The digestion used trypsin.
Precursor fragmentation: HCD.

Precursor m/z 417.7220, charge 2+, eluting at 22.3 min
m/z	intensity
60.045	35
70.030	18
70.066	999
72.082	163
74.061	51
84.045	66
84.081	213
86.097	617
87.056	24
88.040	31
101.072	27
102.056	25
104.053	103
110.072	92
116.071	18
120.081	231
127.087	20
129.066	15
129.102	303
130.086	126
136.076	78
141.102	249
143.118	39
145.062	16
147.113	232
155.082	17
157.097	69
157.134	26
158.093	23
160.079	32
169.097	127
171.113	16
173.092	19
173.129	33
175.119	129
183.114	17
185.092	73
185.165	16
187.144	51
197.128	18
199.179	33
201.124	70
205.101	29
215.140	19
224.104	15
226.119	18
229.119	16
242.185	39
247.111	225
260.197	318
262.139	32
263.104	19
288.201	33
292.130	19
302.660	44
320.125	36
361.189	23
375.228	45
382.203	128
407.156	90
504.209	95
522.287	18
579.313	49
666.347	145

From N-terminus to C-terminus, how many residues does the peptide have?
8 residues.

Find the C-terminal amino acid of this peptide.
That is lysine (K).

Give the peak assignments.
m/z 60.045: S immonium
m/z 70.066: P immonium
m/z 84.081: K-NH3 immonium
m/z 86.097: L/I immonium
m/z 88.040: D immonium
m/z 120.081: F immonium
m/z 129.102: y1-H2O
m/z 130.086: y1-NH3
m/z 141.102: a2
m/z 145.062: SG internal
m/z 147.113: y1
m/z 157.097: PS-CO internal
m/z 169.097: b2
m/z 185.092: PS internal
m/z 201.124: DL-CO internal
m/z 229.119: DL internal
m/z 242.185: y2-H2O
m/z 260.197: y2
m/z 263.104: FD internal
m/z 292.130: SGF internal
m/z 320.125: GFD internal
m/z 382.203: y7 2+
m/z 407.156: SGFD internal
m/z 504.209: PSGFD internal
m/z 522.287: y4
m/z 579.313: y5
m/z 666.347: y6

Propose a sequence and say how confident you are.
APSGFDLK
P(correct): 0.99

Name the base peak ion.
m/z 70.066 is P immonium: the immonium ion of proline.

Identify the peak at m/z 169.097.
The peak at m/z 169.097 is b2: the first 2 residues (AP), charge 1+.

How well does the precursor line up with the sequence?
The deviation from the calculated m/z of 417.7214 is +1.4 ppm.

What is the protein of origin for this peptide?
Alpha-1,4 glucan phosphorylase (EmuJ_000501500, A0A068XZS0), residues 250 to 257.